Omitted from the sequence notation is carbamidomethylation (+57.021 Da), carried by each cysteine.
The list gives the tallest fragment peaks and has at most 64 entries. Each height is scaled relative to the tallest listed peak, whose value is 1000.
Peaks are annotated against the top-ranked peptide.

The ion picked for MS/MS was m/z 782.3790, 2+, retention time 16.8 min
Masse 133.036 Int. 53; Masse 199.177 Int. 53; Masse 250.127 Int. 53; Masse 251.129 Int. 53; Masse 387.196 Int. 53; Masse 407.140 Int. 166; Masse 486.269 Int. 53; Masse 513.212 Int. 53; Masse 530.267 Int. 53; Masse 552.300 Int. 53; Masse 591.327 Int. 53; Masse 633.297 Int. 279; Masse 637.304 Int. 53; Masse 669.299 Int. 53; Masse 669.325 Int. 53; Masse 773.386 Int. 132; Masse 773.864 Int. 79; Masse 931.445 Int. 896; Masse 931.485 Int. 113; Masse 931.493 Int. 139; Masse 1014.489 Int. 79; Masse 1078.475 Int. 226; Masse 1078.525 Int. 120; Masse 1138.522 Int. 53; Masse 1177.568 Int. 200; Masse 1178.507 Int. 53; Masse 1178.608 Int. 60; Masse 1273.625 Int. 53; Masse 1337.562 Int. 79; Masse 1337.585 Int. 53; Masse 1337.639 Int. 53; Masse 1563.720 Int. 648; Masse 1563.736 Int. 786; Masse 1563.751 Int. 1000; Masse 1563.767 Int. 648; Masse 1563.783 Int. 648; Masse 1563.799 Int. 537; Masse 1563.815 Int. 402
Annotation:
1563.751  precursor
931.445  y(8)
633.297  b(5)
1078.475  y(9)
1177.568  y(10)
407.140  int. CVM[+15.9949]
773.386  precursor-H2O++
773.864  precursor-NH3++
1014.489  y(9)-CH4SO
1337.585  y(11)
199.177  a(2)
387.196  b(3)
486.269  b(4)
591.327  y(5)
669.299  y(11)++
Peptide matches:
1. LICVM[+15.9949]PENTSVER [90%]
Mods: oxidation on M5
Calculated monoisotopic mass: 1562.7433 Da
Precursor error: +0.1 ppm
Explained intensity: 41%
Cleavages seen: 5 of 12
Stretches of unproven order: P6-N8, T9-R13

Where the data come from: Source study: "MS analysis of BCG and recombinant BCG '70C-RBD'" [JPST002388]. Experimental condition: organism: Mycobacterium bovis BCG; medium: Sauton medium; extract: SDS-PAGE gel band, in-gel trypsin digest. Peptides were generated by digestion with trypsin. Acquired on TripleTOF 5600.